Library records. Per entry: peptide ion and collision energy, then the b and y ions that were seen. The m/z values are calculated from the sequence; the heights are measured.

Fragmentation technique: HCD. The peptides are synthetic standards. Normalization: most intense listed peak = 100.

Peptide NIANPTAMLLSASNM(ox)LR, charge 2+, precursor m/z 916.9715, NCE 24
175.119 8 y1
228.134 76 b2
288.203 5 y2
299.171 38 b3
413.214 36 b4
549.281 5 y4
636.313 22 y5
682.352 8 b7
707.350 22 y6
710.868 34 y13++
767.889 10 y14++
794.383 56 y7
813.392 7 b8
907.467 43 y8
926.476 9 b9
1020.551 29 y9
1151.591 38 y10
1222.628 16 y11
1323.676 6 y12
1420.729 100 y13
1534.772 20 y14
1605.809 14 y15

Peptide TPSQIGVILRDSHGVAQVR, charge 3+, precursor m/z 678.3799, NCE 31
175.119 6 y1
199.108 15 b2
286.140 4 b3
383.720 3 y7++
414.198 14 b4
427.236 6 y8++
473.283 3 y4
527.282 6 b5
562.800 3 y10++
572.352 2 y5
619.342 7 y11++
629.373 9 y6
675.884 16 y12++
725.418 10 y13++
753.929 100 y14++
766.432 2 y7
810.471 47 y15++
853.464 4 y8
874.500 19 y16++
918.016 44 y17++
966.542 4 y18++
968.491 2 y9

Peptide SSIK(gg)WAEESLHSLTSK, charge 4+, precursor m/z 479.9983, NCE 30
147.113 33 y1
175.071 30 b2
234.145 22 y2
265.650 5 b4++
288.155 4 b3
335.193 18 y3
336.687 24 y6++
358.690 4 b5++
393.229 11 y7++
394.208 4 b6++
436.745 28 y8++
448.277 10 y4
463.233 3 y12+++
501.267 36 y9++
530.293 20 b4
535.309 42 y5
543.946 27 y13+++
565.788 74 y10++
581.641 23 y14+++
601.307 100 y11++
672.367 46 y6
694.346 52 y12++
716.373 9 b5
785.452 16 y7
787.410 8 b6
815.415 12 y13++
872.484 21 y8
1001.526 16 y9
1130.569 8 y10
1201.606 5 y11

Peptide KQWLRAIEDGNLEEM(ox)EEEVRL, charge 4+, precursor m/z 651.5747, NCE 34
132.102 25 y1
222.124 4 b3++
257.161 6 b2
288.203 28 y2
356.716 2 b5++
387.271 32 y3
392.235 1 b6++
448.777 5 b7++
461.221 5 y7++
513.298 9 b8++
516.314 32 y4
556.324 1 b4
570.812 14 b9++
599.322 17 b10++
645.357 41 y5
656.344 100 b11++
712.886 27 b12++
774.399 40 y6
777.407 17 b13++
841.928 9 b14++
896.547 4 b7
921.435 11 y7
1025.589 3 b8
1050.477 8 y8
1140.616 3 b9
1311.680 4 b11

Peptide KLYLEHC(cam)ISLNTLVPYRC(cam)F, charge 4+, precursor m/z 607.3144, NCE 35
166.086 23 y1
242.186 2 b2
326.117 2 y2
371.671 39 y5++
405.250 1 b3
421.205 2 y6++
472.737 5 b7++
482.218 4 y3
491.590 3 b12+++
518.334 1 b4
529.279 5 b8++
572.795 14 b9++
629.337 11 b10++
645.281 11 y4
686.358 23 b11++
736.882 17 b12++
742.334 100 y5
784.435 4 b6
793.424 3 b13++
841.403 11 y6
944.466 1 b7
1057.550 3 b8
1144.582 1 b9

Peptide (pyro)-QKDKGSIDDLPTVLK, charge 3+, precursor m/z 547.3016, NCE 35
147.113 14 y1
240.134 7 b2
260.197 18 y2
279.186 31 y5++
314.158 3 b6++
335.729 2 y6++
355.161 5 b3
359.265 10 y3
370.701 3 b7++
428.214 11 b8++
460.313 14 y4
483.256 7 b4
485.727 28 b9++
540.278 4 b5
542.269 5 b10++
557.366 100 y5
579.324 2 y11++
627.310 14 b6
641.320 3 b12++
670.450 13 y6
700.885 2 y13++
740.394 9 b7
785.477 10 y7
855.421 7 b8
900.504 15 y8
970.448 32 b9
1083.532 10 b10
1281.632 1 b12

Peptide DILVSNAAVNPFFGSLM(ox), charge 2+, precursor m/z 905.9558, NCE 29
166.053 51 y1
229.118 28 b2
279.137 37 y2
342.202 77 b3
366.169 7 y3
423.191 24 y4
441.271 28 b4
528.303 10 b5
570.259 39 y5
713.383 35 b7
717.328 6 y6
784.420 29 b8
814.380 100 y7
883.488 21 b9
928.423 54 y8
997.531 8 b10
1027.492 6 y9
1098.529 7 y10
1169.566 3 y11
1241.652 4 b12
1283.609 3 y12
1370.641 7 y13